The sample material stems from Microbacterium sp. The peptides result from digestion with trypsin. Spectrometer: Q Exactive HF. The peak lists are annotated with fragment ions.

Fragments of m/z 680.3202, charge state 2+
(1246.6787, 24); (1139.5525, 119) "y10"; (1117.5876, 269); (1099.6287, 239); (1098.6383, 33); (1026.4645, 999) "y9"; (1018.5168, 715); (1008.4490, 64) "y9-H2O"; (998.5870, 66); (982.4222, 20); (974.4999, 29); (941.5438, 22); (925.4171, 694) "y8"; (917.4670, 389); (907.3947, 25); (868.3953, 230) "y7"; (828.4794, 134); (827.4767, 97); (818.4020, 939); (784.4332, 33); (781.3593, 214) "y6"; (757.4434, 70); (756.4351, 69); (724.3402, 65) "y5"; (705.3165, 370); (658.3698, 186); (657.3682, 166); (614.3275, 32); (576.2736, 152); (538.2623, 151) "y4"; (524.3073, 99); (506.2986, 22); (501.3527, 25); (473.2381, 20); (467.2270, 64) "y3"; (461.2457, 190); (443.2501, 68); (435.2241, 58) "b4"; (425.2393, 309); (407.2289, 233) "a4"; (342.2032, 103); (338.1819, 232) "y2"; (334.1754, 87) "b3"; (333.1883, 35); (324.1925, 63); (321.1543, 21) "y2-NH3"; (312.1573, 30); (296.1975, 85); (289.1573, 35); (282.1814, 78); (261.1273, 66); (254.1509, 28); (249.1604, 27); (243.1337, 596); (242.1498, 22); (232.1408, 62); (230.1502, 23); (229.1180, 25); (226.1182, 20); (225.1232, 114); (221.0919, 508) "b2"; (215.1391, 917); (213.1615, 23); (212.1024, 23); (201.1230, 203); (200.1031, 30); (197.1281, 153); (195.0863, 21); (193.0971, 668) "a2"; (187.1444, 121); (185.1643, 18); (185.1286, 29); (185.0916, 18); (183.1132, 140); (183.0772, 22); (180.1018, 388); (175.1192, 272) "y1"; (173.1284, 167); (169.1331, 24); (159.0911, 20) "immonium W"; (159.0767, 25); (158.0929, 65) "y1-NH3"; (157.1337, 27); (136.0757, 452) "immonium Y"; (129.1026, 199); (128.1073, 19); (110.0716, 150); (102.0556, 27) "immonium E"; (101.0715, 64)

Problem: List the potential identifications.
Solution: GYITGSGWAEYR [0.85]; or GYLTGSGWAEYR [0.10]
Looks chimeric with: ELVTVIEDQTGR [z=2] - 232.1408 [y2], 243.1337 [b2], 333.1883 [y3], 342.2032 [b3], 443.2501 [b4], 461.2457 [y4], 576.2736 [y5], 705.3165 [y6], 818.4020 [y7], 917.4670 [y8], 1018.5168 [y9], 1117.5876 [y10]